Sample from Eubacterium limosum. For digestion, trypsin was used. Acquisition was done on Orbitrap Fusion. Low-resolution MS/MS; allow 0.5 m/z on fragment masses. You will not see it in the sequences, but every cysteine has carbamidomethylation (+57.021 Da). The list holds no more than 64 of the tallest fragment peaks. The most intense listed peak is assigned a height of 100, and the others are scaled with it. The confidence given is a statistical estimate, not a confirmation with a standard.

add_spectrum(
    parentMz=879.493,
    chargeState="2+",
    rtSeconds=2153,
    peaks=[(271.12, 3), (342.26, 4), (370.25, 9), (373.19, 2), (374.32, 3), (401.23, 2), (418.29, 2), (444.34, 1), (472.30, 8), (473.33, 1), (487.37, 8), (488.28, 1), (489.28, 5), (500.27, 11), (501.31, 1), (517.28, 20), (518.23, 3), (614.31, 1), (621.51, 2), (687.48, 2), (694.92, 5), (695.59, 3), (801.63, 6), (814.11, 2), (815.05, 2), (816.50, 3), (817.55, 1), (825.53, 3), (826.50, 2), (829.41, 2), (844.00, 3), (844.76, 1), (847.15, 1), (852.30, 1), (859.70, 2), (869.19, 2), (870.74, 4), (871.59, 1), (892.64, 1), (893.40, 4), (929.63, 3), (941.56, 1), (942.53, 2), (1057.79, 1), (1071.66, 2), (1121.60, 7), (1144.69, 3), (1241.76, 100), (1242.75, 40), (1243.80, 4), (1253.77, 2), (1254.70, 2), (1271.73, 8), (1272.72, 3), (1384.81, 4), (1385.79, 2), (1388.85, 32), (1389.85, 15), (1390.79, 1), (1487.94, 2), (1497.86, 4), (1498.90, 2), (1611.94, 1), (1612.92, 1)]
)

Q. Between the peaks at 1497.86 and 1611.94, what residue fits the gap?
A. Subtraction gives 114.08, which matches the residue mass of asparagine (N) (114.04).

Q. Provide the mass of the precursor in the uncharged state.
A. 1756.971 Da, calculated as (m/z − 1.00728) × 2.

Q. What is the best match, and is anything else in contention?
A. GVNVFPSQIETVLLNK (99%)

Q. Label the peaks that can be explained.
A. 271.12 b3 | 342.26 a4 | 370.25 b4 | 374.32 y3 | 487.37 y4 | 488.28 y4 M+1 | 489.28 a5 | 500.27 b5-NH3 | 501.31 b5-NH3 M+1 | 517.28 b5 | 518.23 b5 M+1 | 687.48 y6 | 694.92 y12(2+) | 801.63 y14(2+) | 816.50 y7 | 817.55 y7 M+1 | 870.74 p-H2O(2+) | 929.63 y8 | 942.53 b9 | 1241.76 y11 | 1242.75 y11 M+1 | 1271.73 b12 | 1272.72 b12 M+1 | 1384.81 b13 | 1385.79 b13 M+1 | 1388.85 y12 | 1389.85 y12 M+1 | 1487.94 y13 | 1497.86 b14 | 1498.90 b14 M+1 | 1611.94 b15 | 1612.92 b15 M+1

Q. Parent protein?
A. Phenylacetate-coenzyme A ligase (B2M23_11515, A0AAC9W3Q2), residues 335 to 350 (shared; other genes: 1).

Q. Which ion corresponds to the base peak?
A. m/z 1241.76: y11, the last 11 residues (PSQIETVLLNK), charge 1+.